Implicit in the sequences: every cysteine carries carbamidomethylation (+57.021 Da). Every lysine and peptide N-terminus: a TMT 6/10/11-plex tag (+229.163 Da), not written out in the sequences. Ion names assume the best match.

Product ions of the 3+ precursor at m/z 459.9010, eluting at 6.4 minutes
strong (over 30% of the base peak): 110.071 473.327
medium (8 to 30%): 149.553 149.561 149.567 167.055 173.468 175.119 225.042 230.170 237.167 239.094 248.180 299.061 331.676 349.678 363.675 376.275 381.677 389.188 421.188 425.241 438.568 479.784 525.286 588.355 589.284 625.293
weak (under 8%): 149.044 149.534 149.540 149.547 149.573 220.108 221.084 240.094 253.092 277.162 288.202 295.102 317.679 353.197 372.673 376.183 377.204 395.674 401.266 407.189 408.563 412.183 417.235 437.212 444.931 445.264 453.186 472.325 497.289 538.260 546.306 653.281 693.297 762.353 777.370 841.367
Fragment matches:
  376.28 y1 +K
  473.33 y2 +P
  237.17 y2^2+
  588.36 y3 +D
  377.20 b1 +M[Oxidation]
  653.28 b3 +M[Oxidation]E
  395.67 b4^2+ +H
  453.19 b5^2+ +D
  589.28 b3-CH4SO
  841.37 b5-CH4SO
  438.57 prec-CH4SO^3+
  110.07 Imm-H
  230.17 tag ion
Possible identities:
1) M[Oxidation]M[Oxidation]EHDPK - confident
Mods: oxidation on M1 and oxidation on M2 | Chemical formula: C52[13C]8H98N12[15N]2O18S2 | Theoretical neutral mass: 1376.6834 Da | Error: -1.6 ppm | Explained intensity: 34% | Bonds covered: 5 of 6 | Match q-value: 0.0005 | Protein's organism: Chaetomium thermophilum | Observed mass: 1376.681 Da | Residues the ladder does not order: M2-E3

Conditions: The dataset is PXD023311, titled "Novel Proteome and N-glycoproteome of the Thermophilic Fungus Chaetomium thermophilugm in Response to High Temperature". Sample from Thermochaetoides thermophila. Digestion: trypsin. MS/MS on Q Exactive Plus, fragmentation by HCD.